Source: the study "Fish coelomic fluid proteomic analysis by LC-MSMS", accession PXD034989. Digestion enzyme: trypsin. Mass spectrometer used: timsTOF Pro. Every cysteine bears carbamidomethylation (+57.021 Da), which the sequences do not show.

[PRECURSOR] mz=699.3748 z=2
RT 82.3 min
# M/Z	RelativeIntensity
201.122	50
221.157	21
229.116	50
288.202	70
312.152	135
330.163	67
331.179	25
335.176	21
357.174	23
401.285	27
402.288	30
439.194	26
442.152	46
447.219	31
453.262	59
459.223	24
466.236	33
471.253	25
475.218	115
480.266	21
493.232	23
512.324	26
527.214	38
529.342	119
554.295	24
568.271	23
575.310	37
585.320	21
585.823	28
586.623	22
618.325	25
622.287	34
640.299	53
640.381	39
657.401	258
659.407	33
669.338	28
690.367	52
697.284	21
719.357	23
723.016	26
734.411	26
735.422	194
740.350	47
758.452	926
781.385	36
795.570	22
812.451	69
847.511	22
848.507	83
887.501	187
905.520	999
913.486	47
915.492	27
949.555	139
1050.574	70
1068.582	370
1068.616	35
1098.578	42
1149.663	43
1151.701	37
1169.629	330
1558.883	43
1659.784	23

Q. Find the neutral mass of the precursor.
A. It is 1396.735 Da, since (m/z − 1.00728) × 2 gives that value.

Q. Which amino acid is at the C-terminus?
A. Arginine, i.e. R.

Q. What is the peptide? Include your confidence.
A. DITYFTQQLLR
Probability: 0.99

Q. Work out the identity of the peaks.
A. [(201.122, "a2"), (229.116, "b2"), (288.202, "y2"), (312.152, "b3-H2O"), (330.163, "b3"), (401.285, "y3"), (453.262, "y7++"), (471.253, "TQQL internal"), (475.218, "b4-H2O"), (493.232, "b4"), (512.324, "y4-NH3"), (529.342, "y4"), (585.320, "y9++"), (585.823, "y9++ 13C"), (622.287, "b5-H2O"), (640.299, "b5"), (640.381, "y5-NH3"), (657.401, "y5"), (690.367, "p-H2O++"), (758.452, "y6"), (887.501, "y7-H2O"), (905.520, "y7"), (1050.574, "y8-H2O"), (1068.582, "y8"), (1169.629, "y9")]

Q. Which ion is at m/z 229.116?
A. m/z 229.116 is identified as b2, representing the first 2 residues (DI), charge 1+.

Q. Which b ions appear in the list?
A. b2, b3, b4 and b5.

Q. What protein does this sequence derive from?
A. Actin-related protein 3 (EOD39_11176, A0A662YSB4, Acipenser ruthenus), residues 194 to 204 (not unique: other genes encoding it, 68).

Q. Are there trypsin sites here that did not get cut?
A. Zero missed sites.